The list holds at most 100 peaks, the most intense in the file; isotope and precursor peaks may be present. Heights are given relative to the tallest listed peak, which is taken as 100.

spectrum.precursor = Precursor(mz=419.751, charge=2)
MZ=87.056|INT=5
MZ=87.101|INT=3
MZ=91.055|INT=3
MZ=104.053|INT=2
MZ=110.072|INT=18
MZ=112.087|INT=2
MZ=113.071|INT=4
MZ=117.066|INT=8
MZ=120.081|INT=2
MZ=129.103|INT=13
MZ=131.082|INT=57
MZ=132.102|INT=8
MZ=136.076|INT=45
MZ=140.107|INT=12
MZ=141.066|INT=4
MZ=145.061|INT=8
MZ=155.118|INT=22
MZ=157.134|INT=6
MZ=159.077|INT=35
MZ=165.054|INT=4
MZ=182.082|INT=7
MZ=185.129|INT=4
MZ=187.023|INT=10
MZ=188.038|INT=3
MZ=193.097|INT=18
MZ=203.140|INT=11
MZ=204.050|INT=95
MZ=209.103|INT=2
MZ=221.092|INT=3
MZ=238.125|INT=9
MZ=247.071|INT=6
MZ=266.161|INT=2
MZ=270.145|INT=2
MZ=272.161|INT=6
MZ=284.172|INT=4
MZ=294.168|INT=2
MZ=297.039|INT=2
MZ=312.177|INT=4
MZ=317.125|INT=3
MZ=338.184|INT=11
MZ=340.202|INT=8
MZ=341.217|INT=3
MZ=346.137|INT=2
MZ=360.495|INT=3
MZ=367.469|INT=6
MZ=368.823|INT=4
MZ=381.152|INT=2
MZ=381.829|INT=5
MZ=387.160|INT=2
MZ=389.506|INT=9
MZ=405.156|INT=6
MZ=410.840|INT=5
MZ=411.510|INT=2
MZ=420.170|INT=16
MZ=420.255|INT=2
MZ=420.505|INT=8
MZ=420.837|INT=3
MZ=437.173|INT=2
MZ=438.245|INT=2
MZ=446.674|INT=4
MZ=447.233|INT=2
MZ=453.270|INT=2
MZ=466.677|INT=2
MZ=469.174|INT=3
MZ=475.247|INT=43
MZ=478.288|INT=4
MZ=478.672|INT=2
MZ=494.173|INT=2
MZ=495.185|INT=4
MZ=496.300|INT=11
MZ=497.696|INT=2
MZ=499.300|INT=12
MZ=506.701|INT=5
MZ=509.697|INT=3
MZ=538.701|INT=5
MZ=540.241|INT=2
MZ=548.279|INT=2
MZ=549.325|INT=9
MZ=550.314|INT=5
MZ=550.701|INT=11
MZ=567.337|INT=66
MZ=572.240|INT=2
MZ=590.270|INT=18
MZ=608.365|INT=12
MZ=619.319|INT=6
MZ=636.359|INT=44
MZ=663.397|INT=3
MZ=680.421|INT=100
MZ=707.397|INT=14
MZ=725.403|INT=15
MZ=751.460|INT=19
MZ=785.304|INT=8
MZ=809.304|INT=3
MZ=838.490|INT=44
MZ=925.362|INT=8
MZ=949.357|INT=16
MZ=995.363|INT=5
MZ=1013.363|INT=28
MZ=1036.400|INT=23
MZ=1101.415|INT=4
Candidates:
#1 SALARHAL (high)
Elemental formula: C36H63N13O10
Calculated mass: 837.4821 Da
Cleavages seen: 7 of 7
Protein match: [F-actin]-monooxygenase MICAL1 (MICAL1, Q8TDZ2)
Protein's organism: Homo sapiens
Measured neutral mass: 837.487 Da
Assignments: 110.072 is immonium H | 112.087 is immonium R-NH3 | 131.082 is a2 | 132.102 is y1 | 141.066 is b2-H2O | 159.077 is b2 | 185.129 is y2-H2O | 203.140 is y2 | 272.161 is b3 | 284.172 is y5++ | 340.202 is y3 | 478.288 is y4-H2O | 496.300 is y4 | 499.300 is b5 | 550.314 is y5-NH3 | 567.337 is y5 | 608.365 is a6 | 636.359 is b6 | 663.397 is y6-NH3 | 680.421 is y6 | 707.397 is b7 | 751.460 is y7 | 838.490 is precursor

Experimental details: In terms of species, the sample is from Homo sapiens. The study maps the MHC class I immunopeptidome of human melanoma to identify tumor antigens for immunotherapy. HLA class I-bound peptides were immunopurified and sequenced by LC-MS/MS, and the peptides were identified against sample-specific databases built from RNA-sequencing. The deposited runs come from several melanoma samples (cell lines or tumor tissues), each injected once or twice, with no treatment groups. Sample conditions: extract: MHC class I immunoprecipitated peptides. No protease was added before measurement. What were the spectra measured on? orbitrap.